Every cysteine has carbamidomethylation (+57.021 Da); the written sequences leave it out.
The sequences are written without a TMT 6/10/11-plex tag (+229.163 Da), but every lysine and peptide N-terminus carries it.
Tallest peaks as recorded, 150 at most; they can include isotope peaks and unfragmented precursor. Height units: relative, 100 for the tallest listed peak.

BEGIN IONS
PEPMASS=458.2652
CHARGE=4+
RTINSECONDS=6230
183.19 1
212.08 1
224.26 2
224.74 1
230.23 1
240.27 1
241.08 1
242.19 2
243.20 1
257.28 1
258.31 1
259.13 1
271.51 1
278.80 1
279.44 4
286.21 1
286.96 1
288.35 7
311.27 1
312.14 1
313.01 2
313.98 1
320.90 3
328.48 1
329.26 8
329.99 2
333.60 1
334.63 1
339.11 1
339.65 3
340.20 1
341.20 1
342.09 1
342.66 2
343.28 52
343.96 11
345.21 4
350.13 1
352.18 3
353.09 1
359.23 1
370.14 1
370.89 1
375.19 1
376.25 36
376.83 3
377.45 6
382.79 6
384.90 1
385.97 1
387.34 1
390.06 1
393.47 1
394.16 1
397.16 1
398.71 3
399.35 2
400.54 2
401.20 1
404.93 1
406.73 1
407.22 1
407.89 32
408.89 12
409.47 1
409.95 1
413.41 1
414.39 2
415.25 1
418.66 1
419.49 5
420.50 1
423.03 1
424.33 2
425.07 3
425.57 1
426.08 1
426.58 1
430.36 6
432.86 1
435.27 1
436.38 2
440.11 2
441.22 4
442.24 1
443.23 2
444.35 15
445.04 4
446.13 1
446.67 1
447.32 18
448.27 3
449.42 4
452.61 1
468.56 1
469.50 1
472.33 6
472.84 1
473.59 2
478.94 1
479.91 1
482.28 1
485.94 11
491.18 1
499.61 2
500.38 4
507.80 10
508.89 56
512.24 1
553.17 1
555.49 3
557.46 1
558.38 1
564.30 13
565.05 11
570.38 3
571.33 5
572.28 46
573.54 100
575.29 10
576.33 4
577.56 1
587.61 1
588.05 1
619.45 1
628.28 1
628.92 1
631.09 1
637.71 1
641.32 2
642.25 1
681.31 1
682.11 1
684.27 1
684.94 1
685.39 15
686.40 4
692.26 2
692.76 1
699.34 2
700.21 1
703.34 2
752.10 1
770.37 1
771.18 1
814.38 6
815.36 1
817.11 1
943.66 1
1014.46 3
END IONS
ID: LNDLEEALQQAK - 99%
Theoretical neutral mass: 1829.0300 Da | Bond coverage: 10 of 11 | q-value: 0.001 | Source protein: Keratin, type II cytoskeletal 2 epidermal (KRT2, P35908) | Measured neutral mass: 1829.032 Da
What each peak is: 573.54 y(8)^2+, 508.89 y(7)^2+, 343.28 b(1), 572.28 b(3), 376.25 y(1), 407.89 b(5)^2+, 447.32 y(2), 685.39 b(4), 444.35 y(6)^2+, 564.30 b(8)^2+ or y(8)-H2O^2+, 507.80 b(7)^2+, 575.29 y(3), 288.35 y(3)^2+, 472.33 b(6)^2+, 814.38 b(5), 430.36 y(2)-NH3, 576.33 y(3) M+1, 448.27 y(2) M+1, 352.18 y(4)^2+, 1014.46 b(7), 815.36 b(5) M+1

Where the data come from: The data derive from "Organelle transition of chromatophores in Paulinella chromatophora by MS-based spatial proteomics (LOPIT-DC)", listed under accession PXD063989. This one is from Paulinella chromatophora. The sample: material: cells; channels: 10 differential centrifugation fractions plus whole cell lysate. Protease for the digest: trypsin. The instrument was Orbitrap Fusion Lumos, and the fragmentation method was CID. Fragments were measured at unit resolution, so match them within 0.5 m/z.